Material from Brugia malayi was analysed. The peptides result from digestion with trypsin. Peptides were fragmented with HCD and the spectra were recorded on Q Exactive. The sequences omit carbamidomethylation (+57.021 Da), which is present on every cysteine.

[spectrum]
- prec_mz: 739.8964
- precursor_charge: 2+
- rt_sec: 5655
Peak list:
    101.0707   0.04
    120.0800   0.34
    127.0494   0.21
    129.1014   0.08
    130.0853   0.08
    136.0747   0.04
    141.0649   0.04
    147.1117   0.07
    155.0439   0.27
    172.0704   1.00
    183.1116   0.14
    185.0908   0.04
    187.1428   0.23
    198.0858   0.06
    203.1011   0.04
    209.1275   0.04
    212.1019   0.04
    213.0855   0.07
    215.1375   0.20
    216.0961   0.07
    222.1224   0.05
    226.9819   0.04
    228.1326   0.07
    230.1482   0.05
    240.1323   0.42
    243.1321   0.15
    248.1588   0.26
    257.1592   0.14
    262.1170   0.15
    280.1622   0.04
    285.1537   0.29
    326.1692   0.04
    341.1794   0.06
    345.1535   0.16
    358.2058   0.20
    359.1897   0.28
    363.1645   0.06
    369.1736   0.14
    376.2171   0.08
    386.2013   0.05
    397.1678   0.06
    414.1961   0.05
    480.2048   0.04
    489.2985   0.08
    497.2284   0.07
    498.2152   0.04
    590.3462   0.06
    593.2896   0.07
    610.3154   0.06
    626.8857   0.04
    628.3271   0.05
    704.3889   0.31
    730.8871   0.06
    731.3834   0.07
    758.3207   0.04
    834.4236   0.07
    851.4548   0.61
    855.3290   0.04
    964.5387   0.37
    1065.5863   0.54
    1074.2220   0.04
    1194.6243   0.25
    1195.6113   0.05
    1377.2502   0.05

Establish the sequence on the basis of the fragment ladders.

The 2+ precursor at m/z 739.8964 corresponds to a neutral mass of 1477.778 Da.

y ladder, starting at 19.018 for water plus a proton, read from the C-terminus:
y1 147.1117: +128.0939 = K
y2 248.1588: +101.0471 = T
y3 376.2171: +128.0583 = Q
y4 489.2985: +113.0814 = L/I
y5 590.3462: +101.0477 = T
y6 704.3889: +114.0427 = N
y7 851.4548: +147.0659 = F
y8 964.5387: +113.0839 = L/I
y9 1065.5863: +101.0476 = T
y10 1194.6243: +129.0380 = E
The last y ion falls 284.16 short of MH+, which corresponds to a mass that would fit Q + R

With a proton (1.007) as the starting point, the b ladder from the N-terminus reads:
b2 172.0704: +171.0631 = a mass that would fit G + N
b3 285.1537: +113.0833 = L/I
b4 414.1961: +129.0424 = E
b6 628.3271: +214.1310 = a mass that would fit L/I + T

Combined: [171.0631 Da]LETLFNTLQTK. These steps give only the mass of each gap. L is written for L/I.

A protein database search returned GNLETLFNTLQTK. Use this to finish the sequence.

171.0631: GN, 171.064 by calculation
Whole peptide: calculated 1477.778 Da, measured 1477.778.

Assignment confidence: 99%
Peak assignments:
- b2, 172.0704
- y7, 851.4548
- y9, 1065.5863
- y8, 964.5387
- Imm-F, 120.0800
- y6, 704.3889
- b3, 285.1537
- y3-NH3, 359.1897
- b2-NH3, 155.0439
- y2, 248.1588
- y10, 1194.6243
- internal TL-CO, 187.1428
- y3-H2O, 358.2058
- internal TL, 215.1375
- internal FNT-H2O, 345.1535
- internal FN, 262.1170
- internal LE, 243.1321
- a3, 257.1592
- y1-H2O, 129.1014
- y3, 376.2171
- y1-NH3, 130.0853
- y4, 489.2985
- y1, 147.1117
- internal NT, 216.0961
- p-NH3^2+, 731.3834
- internal NL, 228.1326
- b5-H2O, 497.2284
- y7-NH3, 834.4236
- internal FNT, 363.1645
- p-H2O^2+, 730.8871
- b6-H2O, 610.3154
- internal NT-H2O, 198.0858
- y5, 590.3462
- b4-NH3, 397.1678
- b4, 414.1961
- b6, 628.3271
- a4, 386.2013
- y2-H2O, 230.1482
- b5-NH3, 498.2152
- Imm-Q, 101.0707